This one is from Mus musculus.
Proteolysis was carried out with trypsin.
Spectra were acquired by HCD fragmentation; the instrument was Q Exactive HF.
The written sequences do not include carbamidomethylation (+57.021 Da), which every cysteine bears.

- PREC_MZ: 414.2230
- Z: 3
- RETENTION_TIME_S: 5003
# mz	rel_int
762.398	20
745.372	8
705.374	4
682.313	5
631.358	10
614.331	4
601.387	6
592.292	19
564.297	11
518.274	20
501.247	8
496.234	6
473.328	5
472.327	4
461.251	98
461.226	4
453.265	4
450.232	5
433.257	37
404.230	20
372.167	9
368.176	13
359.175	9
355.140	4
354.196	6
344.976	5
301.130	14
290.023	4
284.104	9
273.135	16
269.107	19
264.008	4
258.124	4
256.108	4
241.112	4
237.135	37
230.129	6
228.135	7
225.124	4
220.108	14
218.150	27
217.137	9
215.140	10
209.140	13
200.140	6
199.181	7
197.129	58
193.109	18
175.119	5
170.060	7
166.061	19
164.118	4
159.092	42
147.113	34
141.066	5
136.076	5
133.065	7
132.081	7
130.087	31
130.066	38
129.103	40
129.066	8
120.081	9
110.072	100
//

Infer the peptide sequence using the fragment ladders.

Precursor neutral mass is 1239.647 Da (m/z 414.2230, charge state 3+).

y series, C-terminal residue first, counted from water plus a proton (19.018):
y1 147.113: +128.095 = K
y2 218.150: +71.037 = A
y3 404.230: +186.080 = W
y4 518.274: +114.044 = N
y5 631.358: +113.084 = L/I
y6 762.398: +131.040 = M
From the last y ion to the whole peptide (MH+): 478.26 = a stretch of undetermined residues

Combined: (478.26 Da)MLNWAK. These steps give only the mass of each gap. L stands for leucine or isoleucine, which have the same mass.

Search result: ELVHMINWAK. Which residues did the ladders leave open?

478.26 = ELVH (calculated 478.254)
Total: 1239.643 Da calculated, 1239.647 Da from the precursor.

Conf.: 99%
What each peak is: 110.072 (immonium H), 461.251 (b4-H2O), 159.092 (immonium W), 129.103 (y1-H2O), 237.135 (internal VH), 147.113 (y1), 130.087 (y1-NH3), 218.150 (y2), 518.274 (y4), 404.230 (y3), 762.398 (y6), 592.292 (b5-H2O), 269.107 (internal HM), 273.135 (internal NW-CO), 301.130 (internal NW), 368.176 (internal VHM), 209.140 (internal VH-CO), 215.140 (a2), 631.358 (y5), 359.175 (internal MIN), 372.167 (internal NWA), 501.247 (y4-NH3), 745.372 (y6-NH3), 228.135 (internal IN), 496.234 (internal HMIN), 230.129 (internal WA-CO), 200.140 (y2-H2O), 450.232 (y7 2+), 614.331 (y5-NH3), 225.124 (b2-H2O), 241.112 (internal HM-CO), 258.124 (internal WA), 705.374 (b6-H2O)